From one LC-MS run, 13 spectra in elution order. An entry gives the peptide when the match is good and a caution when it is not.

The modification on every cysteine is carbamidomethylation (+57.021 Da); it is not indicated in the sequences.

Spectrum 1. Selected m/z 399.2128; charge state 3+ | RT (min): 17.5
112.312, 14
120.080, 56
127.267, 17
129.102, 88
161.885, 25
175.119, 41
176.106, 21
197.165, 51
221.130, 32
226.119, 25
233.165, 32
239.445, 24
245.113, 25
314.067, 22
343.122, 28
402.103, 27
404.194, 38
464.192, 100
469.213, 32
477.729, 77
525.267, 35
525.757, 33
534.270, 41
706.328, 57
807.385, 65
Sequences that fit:
#1 KIFTNKCER (prob. 99%)
Chemical formula: C51H86N16O15S; Precursor mass error: -1.1 ppm; Intensity explained: 57%; Cleavages seen: 6 of 8; Organism: Homo sapiens
Matched peaks: 120.080 -> imm F, 175.119 -> y1, 404.194 -> y6^2+, 464.192 -> y3, 469.213 -> y7-NH3^2+, 477.729 -> y7^2+, 525.267 -> y8-H2O^2+, 525.757 -> y8-NH3^2+, 534.270 -> y8^2+, 706.328 -> y5, 807.385 -> y6

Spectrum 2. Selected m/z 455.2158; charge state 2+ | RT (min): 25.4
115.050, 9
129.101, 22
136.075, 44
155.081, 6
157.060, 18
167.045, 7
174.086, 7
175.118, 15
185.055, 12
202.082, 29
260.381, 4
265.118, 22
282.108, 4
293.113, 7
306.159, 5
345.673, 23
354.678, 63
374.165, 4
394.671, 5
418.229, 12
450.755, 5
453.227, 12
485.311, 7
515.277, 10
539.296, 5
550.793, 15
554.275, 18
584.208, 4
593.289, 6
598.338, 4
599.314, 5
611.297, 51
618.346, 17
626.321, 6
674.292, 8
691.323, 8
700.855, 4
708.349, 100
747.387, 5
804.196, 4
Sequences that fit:
#1 SNPGTFMR (prob. 99%)
Chemical formula: C38H60N12O12S; Precursor mass error: -0.4 ppm; Intensity explained: 59%; Cleavages seen: 6 of 7; Organism: Homo sapiens
Matched peaks: 155.081 -> int. PG, 174.086 -> a2, 175.118 -> y1, 185.055 -> b2-NH3, 202.082 -> b2, 282.108 -> b3-NH3, 306.159 -> y2, 345.673 -> y6-H2O^2+, 354.678 -> y6^2+, 453.227 -> y3, 554.275 -> y4, 593.289 -> y5-H2O, 611.297 -> y5, 691.323 -> y6-NH3, 708.349 -> y6

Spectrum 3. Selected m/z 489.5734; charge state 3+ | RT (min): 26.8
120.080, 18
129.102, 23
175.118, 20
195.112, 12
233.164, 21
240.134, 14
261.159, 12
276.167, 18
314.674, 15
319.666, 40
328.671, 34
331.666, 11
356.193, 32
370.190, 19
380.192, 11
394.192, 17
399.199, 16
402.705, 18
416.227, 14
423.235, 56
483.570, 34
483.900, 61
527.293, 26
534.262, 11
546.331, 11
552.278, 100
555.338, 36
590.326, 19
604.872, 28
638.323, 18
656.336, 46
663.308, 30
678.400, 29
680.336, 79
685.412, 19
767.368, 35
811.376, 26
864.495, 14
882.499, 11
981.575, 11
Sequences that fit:
#1 (+42.01)-AREKEMQEFTR (prob. 98%)
Chemical formula: C61H99N19O21S; Precursor mass error: +0.0 ppm; Intensity explained: 62%; Cleavages seen: 8 of 10; Organism: Homo sapiens
Matched peaks: 120.080 -> imm F, 175.118 -> y1, 276.167 -> y2, 319.666 -> b5-H2O^2+, 328.671 -> b5^2+, 331.666 -> y5-H2O^2+, 394.192 -> b6^2+, 399.199 -> b3, 423.235 -> y3, 483.570 -> precursor-H2O^3+, 483.900 -> precursor-NH3^3+, 527.293 -> b4, 534.262 -> y4-H2O, 552.278 -> y4, 638.323 -> b5-H2O, 656.336 -> b5, 663.308 -> y5-NH3, 680.336 -> y5, 811.376 -> y6

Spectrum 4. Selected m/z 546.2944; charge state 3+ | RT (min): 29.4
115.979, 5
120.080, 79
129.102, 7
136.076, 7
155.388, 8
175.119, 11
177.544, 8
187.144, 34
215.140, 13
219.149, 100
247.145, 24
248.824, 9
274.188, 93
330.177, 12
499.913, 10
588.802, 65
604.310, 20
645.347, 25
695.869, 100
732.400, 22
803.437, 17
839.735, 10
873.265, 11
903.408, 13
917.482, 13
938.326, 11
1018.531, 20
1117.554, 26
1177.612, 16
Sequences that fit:
#1 FVTLSATNAKTNDVR (prob. 99%)
Chemical formula: C70H117N21O24; Precursor mass error: +2.0 ppm; Intensity explained: 82%; Cleavages seen: 10 of 14; Organism: Homo sapiens
Matched peaks: 120.080 -> imm F, 175.119 -> y1, 187.144 -> int. TL-CO, 215.140 -> int. TL, 219.149 -> a2, 247.145 -> b2, 274.188 -> y2, 330.177 -> b3-H2O, 588.802 -> y11^2+, 604.310 -> y5, 645.347 -> y12^2+, 695.869 -> y13^2+, 732.400 -> y6, 803.437 -> y7, 917.482 -> y8, 1018.531 -> y9

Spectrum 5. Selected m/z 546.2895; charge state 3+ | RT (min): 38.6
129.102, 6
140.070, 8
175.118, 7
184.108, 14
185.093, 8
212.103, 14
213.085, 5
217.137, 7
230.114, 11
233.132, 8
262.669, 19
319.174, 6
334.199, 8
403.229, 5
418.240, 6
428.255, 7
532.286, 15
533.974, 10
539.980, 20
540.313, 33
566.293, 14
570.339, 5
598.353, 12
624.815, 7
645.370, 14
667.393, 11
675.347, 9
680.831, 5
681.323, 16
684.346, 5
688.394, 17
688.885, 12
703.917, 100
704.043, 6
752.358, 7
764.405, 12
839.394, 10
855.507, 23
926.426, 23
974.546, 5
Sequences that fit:
#1 IEKNILSSADYVER (prob. 99%)
Chemical formula: C71H117N19O25; Precursor mass error: -0.1 ppm; Intensity explained: 19%; Cleavages seen: 8 of 13; Organism: Homo sapiens
Matched peaks: 175.118 -> y1, 403.229 -> y3, 566.293 -> y4, 598.353 -> b5, 624.815 -> y11-H2O^2+, 681.323 -> y5, 752.358 -> y6, 839.394 -> y7, 926.426 -> y8

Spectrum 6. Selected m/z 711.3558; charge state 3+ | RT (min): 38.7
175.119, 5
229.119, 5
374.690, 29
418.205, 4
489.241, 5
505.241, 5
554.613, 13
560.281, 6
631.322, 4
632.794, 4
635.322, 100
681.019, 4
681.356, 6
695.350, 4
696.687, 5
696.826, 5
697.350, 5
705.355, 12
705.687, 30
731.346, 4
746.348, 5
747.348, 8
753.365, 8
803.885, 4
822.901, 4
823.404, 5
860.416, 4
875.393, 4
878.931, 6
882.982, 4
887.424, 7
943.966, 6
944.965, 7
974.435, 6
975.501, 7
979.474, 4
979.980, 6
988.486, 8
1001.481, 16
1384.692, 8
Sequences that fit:
#1 IDLERLQCLNESREGSGR (prob. 90%)
Chemical formula: C85H146N30O32S; Precursor mass error: +0.7 ppm; Intensity explained: 72%; Cleavages seen: 8 of 17; Organism: Homo sapiens
Matched peaks: 175.119 -> y1, 229.119 -> b2, 374.690 -> y7^2+, 505.241 -> y5, 632.794 -> y11^2+, 635.322 -> y16^3+, 696.826 -> y12^2+, 705.355 -> precursor-H2O^3+, 705.687 -> precursor-NH3^3+, 731.346 -> y7-NH3, 753.365 -> y13^2+, 822.901 -> y14-NH3^2+, 823.404 -> y14-NH3^2+ M+1, 878.931 -> b14^2+, 887.424 -> y15-NH3^2+, 943.966 -> y16-NH3^2+, 974.435 -> y9-NH3, 979.474 -> b17^2+, 979.980 -> b17^2+ M+1, 1001.481 -> y17-NH3^2+, 1384.692 -> b11

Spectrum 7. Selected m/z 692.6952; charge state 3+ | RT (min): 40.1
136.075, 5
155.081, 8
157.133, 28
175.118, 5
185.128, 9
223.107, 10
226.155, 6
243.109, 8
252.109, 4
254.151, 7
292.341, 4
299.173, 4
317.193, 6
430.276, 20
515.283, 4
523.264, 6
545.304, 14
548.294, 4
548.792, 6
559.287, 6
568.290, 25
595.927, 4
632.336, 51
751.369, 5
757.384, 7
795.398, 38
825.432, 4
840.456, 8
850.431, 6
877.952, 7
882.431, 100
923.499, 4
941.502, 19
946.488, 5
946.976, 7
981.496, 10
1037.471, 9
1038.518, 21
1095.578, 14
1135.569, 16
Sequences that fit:
#1 AINQKLGDTPGVSYSDIAAR (prob. 99%)
Chemical formula: C89H146N26O31; Precursor mass error: -0.5 ppm; Intensity explained: 84%; Cleavages seen: 14 of 19; Organism: Homo sapiens
Matched peaks: 136.075 -> imm Y, 155.081 -> int. PG, 157.133 -> a2, 175.118 -> y1, 185.128 -> b2, 243.109 -> int. NQ, 254.151 -> int. PGV, 299.173 -> b3, 317.193 -> y3, 430.276 -> y4, 545.304 -> y5, 548.294 -> b11^2+, 559.287 -> y11-H2O^2+, 568.290 -> y11^2+, 632.336 -> y6, 757.384 -> b15-H2O^2+, 795.398 -> y7, 825.432 -> y16^2+, 840.456 -> b8, 882.431 -> y8, 923.499 -> b9-H2O, 941.502 -> b9, 981.496 -> y9, 1038.518 -> y10, 1095.578 -> b11, 1135.569 -> y11

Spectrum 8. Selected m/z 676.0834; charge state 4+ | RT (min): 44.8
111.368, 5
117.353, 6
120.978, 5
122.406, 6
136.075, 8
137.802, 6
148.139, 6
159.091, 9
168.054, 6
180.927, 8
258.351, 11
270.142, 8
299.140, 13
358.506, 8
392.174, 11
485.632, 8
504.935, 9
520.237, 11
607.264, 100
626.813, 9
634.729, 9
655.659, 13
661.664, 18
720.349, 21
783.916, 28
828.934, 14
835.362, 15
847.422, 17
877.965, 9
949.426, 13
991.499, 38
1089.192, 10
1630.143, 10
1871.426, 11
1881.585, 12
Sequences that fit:
#1 YYKVNLKRPCPFWNDISQCGR (prob. 90%)
Chemical formula: C121H181N35O32S2; Precursor mass error: -0.3 ppm; Intensity explained: 55%; Cleavages seen: 7 of 20; Organism: Homo sapiens
Matched peaks: 136.075 -> imm Y, 159.091 -> imm W, 299.140 -> a2, 392.174 -> y3, 520.237 -> y4, 607.264 -> y5, 720.349 -> y6, 783.916 -> b12^2+, 835.362 -> y7, 949.426 -> y8, 991.499 -> b15^2+

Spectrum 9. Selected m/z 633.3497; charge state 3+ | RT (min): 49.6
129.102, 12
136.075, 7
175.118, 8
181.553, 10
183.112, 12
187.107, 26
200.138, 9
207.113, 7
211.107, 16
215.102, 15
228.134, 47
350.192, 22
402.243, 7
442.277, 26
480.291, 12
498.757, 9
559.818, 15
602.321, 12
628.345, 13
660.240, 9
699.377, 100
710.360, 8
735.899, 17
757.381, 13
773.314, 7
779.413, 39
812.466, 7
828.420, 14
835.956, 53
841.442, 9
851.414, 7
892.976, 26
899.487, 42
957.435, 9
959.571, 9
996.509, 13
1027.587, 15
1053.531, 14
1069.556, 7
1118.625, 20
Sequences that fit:
#1 LNLSSNELKSLPAEINR (prob. 99%)
Chemical formula: C81H140N24O28; Precursor mass error: +0.2 ppm; Intensity explained: 59%; Cleavages seen: 11 of 16; Organism: Homo sapiens
Matched peaks: 175.118 -> y1, 200.138 -> a2, 211.107 -> b2-NH3, 228.134 -> b2, 350.192 -> y6^2+, 402.243 -> y3, 602.321 -> y5, 699.377 -> y6, 735.899 -> y13^2+, 779.413 -> y14^2+, 812.466 -> y7, 835.956 -> y15^2+, 892.976 -> y16^2+, 899.487 -> y8, 1027.587 -> y9, 1069.556 -> b10-NH3
Probably mixed in: DCGGAAQLAGPAAEADPLGR [z=3] - 442.277 -> y4, 660.240 -> b7, 757.381 -> y7, 828.420 -> y8, 996.509 -> y10, 1053.531 -> y11

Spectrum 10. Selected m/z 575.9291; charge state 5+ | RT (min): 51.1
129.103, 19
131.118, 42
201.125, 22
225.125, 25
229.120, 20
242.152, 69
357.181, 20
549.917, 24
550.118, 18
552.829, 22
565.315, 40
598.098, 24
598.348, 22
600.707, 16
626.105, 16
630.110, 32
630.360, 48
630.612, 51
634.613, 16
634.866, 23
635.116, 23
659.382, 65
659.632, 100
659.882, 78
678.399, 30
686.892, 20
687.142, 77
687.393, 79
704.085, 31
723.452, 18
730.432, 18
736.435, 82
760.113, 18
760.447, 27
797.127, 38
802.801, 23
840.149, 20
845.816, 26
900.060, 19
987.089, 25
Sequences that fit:
#1 LQVEQAPHSSPGAKLVKLADKLYNLR (prob. 90%)
Chemical formula: C129H215N37O37; Precursor mass error: +0.4 ppm; Intensity explained: 33%; Cleavages seen: 11 of 25; Organism: Homo sapiens
Matched peaks: 225.125 -> b2-NH3, 242.152 -> b2, 357.181 -> int. QVE, 565.315 -> y4, 678.399 -> y5, 704.085 -> y19^3+, 723.452 -> y12^2+, 736.435 -> y20^3+, 760.113 -> y21^3+, 760.447 -> y21^3+ M+1, 802.801 -> y22^3+, 845.816 -> y23^3+, 900.060 -> y16^2+, 987.089 -> y18^2+

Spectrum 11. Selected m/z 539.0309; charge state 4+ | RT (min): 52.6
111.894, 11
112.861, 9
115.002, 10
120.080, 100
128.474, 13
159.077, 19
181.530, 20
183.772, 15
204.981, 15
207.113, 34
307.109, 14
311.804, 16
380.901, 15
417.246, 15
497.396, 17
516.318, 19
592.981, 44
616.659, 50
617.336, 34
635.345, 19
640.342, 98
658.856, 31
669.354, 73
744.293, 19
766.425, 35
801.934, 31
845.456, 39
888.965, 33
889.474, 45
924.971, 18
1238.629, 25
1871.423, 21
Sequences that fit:
#1 FSAASSASKILQERIEEMR (prob. 90%)
Chemical formula: C91H153N27O31S; Precursor mass error: -0.1 ppm; Intensity explained: 66%; Cleavages seen: 8 of 18; Organism: Homo sapiens
Matched peaks: 120.080 -> imm F, 159.077 -> int. SA, 207.113 -> a2, 592.981 -> y15^3+, 616.659 -> b17^3+, 640.342 -> y17^3+, 658.856 -> y10^2+, 669.354 -> y18^3+, 766.425 -> y12^2+, 801.934 -> y13^2+, 845.456 -> y14^2+, 888.965 -> y15^2+, 889.474 -> y15^2+ M+1

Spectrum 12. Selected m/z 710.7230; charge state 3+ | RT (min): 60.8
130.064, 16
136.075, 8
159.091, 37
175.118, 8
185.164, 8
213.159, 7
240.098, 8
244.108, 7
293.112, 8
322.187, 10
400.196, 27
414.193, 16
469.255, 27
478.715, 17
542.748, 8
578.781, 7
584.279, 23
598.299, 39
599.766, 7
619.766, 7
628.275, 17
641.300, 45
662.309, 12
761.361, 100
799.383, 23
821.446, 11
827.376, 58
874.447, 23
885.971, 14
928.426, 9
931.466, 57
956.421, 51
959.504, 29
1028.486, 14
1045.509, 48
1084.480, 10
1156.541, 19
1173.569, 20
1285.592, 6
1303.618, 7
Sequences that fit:
#1 VLFETDLVNPRGIVTDSVR (prob. 60%)
Matched peaks: 175.118 -> y1, 185.164 -> a2, 213.159 -> b2, 821.446 -> y15^2+, 885.971 -> y16^2+, 959.504 -> y17^2+

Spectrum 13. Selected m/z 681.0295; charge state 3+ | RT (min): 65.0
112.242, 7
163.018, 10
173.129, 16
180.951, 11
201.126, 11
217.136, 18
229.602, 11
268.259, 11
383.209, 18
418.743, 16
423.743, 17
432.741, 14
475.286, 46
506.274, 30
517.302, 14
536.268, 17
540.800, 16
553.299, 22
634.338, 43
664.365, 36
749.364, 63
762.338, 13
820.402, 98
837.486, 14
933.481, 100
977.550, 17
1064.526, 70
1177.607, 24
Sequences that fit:
#1 RFTMKTVLMLADQMISR (prob. 99%)
Chemical formula: C88H153N25O24S3; Precursor mass error: -0.8 ppm; Intensity explained: 73%; Cleavages seen: 10 of 16
Matched peaks: 173.129 -> int. TV-CO, 201.126 -> int. TV, 383.209 -> b6^2+, 423.743 -> b7-H2O^2+, 432.741 -> b7^2+, 506.274 -> y4, 536.268 -> b4, 634.338 -> y5, 664.365 -> b5, 749.364 -> y6, 820.402 -> y7, 933.481 -> y8, 977.550 -> b8, 1064.526 -> y9, 1177.607 -> y10

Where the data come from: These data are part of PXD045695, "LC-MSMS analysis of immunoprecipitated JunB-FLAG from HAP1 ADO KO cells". The analysed material came from Homo sapiens. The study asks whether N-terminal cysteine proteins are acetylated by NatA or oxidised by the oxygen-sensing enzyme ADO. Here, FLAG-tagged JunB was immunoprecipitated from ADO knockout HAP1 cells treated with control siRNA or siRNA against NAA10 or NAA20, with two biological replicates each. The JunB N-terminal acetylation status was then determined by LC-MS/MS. Sample details: strain: HAP1; material: cells; genotype: ADO knockout, transfected with JUNB-FLAG plasmid; health: chronic myelogenous leukemia derived cell line; treatment: non-targeting control siRNA; dose: 25 nM siRNA; medium: IMDM; extract: JUNB-FLAG immunoprecipitation (Flag-Trap), Arg-C digest. Spectra were acquired by HCD fragmentation; the instrument was Orbitrap Eclipse.